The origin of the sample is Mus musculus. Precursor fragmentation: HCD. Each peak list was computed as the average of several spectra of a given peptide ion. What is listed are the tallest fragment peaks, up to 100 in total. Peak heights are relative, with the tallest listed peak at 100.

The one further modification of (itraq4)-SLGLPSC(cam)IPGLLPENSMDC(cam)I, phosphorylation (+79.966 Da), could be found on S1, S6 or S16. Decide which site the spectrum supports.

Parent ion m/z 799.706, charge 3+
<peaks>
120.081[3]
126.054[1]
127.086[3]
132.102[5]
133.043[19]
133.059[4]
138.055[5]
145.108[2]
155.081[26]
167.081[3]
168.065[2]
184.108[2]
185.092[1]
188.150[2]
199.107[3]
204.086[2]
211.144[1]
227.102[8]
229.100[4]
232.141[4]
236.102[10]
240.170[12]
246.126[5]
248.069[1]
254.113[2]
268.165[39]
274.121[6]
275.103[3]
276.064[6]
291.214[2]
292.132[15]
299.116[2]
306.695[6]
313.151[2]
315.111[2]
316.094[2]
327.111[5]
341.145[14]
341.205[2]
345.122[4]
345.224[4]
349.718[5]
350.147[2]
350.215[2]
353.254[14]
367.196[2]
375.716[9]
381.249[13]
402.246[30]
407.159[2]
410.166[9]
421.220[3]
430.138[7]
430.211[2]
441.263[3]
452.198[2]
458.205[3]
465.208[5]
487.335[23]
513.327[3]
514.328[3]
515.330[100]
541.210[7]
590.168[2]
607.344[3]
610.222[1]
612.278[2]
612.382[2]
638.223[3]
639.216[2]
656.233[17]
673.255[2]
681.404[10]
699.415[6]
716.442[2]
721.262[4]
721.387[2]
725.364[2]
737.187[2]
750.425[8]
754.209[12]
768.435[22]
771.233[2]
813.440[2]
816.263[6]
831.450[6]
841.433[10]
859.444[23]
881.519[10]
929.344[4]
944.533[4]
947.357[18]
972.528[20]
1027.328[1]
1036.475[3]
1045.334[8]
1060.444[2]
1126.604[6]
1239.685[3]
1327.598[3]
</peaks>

The peptide is (itraq4)-SLGLPSC(cam)IPGLLPENS(ph)MDC(cam)I; the site is S16. Ion evidence (b7 at 859.444, b8 at 972.528 and y8 at 1045.334) fits S16, not S6. A fit to b3 at 402.246, b4 at 515.330 and b7 at 859.444 is obtained with S16 and not with S1.

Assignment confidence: 99%
Identified fragments: 132.102 y1 | 133.043 imm(C(cam)) | 145.108 cleaved tag | 232.141 b1 | 268.165 int GLP | 274.121 y2-H2O | 292.132 y2 | 327.111 int PSC(cam)-H2O | 341.145 int PEN | 345.122 int PSC(cam) | 345.224 b2 | 381.249 int LGLP | 402.246 b3 | 407.159 y3 | 458.205 int LPSC(cam) | 487.335 a4 | 515.330 b4 | 607.344 int PGLLPE | 612.278 int PSC(cam)IPG | 612.382 b5 | 681.404 b6-H2O | 699.415 b6 | 721.262 y6-H3PO4 | 754.209 int PENS(ph)MD | 831.450 a7 | 841.433 b7-H2O | 859.444 b7 | 944.533 a8 | 947.357 y8-H3PO4 | 972.528 b8 | 1027.328 y8-H2O | 1045.334 y8 | 1060.444 y9-H3PO4 | 1126.604 b10 | 1239.685 b11 | 1327.598 y12-H3PO4